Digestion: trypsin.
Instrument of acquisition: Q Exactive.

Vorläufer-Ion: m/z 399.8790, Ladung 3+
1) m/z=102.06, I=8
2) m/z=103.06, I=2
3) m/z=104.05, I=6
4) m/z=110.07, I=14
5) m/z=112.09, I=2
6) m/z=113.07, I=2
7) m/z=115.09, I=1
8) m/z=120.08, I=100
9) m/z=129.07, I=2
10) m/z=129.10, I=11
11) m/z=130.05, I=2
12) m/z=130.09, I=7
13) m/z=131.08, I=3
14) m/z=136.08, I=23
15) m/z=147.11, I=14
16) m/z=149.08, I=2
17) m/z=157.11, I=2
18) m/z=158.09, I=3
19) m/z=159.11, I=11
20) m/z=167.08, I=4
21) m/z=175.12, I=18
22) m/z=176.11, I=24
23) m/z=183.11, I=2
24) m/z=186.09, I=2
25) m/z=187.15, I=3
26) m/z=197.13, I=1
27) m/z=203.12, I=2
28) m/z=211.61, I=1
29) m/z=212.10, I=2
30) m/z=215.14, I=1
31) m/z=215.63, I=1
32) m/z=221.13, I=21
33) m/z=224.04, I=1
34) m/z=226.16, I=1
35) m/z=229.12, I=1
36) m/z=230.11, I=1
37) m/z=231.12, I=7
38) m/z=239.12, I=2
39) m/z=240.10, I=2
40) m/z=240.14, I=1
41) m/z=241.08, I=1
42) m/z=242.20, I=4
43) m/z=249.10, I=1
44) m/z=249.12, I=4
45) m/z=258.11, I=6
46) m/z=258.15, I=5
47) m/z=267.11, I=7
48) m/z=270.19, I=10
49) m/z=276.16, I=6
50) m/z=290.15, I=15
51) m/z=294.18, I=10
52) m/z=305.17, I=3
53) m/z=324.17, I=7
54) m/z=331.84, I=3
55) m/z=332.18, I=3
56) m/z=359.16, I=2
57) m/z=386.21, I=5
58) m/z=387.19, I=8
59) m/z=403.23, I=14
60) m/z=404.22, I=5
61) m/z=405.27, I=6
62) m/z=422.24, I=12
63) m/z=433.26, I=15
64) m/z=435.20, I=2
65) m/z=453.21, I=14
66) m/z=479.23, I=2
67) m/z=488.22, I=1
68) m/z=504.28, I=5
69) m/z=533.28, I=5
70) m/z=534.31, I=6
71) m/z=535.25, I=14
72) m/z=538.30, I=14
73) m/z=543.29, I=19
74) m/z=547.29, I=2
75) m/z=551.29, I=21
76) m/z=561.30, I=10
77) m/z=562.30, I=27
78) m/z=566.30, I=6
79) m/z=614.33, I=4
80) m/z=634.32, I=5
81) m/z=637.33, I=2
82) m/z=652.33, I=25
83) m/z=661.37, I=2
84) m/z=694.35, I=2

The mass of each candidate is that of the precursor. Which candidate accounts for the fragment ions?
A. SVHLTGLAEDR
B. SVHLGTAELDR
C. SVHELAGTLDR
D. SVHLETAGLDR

Choice C, SVHELAGTLDR. Matches among the b and y ions: 4 for A, 4 for B, 10 for C and 5 for D.

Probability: 99%
Matched peaks: y1 +R 175.12, y2 +D 290.15, y3 +L 403.23, y4 +T 504.28, y5 +G 561.30, b3 +SVH 324.17, b4 +E 453.21, b5 +L 566.30, b6 +A 637.33, b7 +G 694.35, y1-18 157.11, y1-17 158.09, y3-17 386.21, y5-18 543.29, y6-18 614.33, y10-17(2+) 547.29, b4-18 435.20, a2 159.11, a5 538.30, AGT-18 internal 212.10, AGT internal 230.11, GTLD internal 387.19, immonium E 102.06, immonium H 110.07, immonium R-17 112.09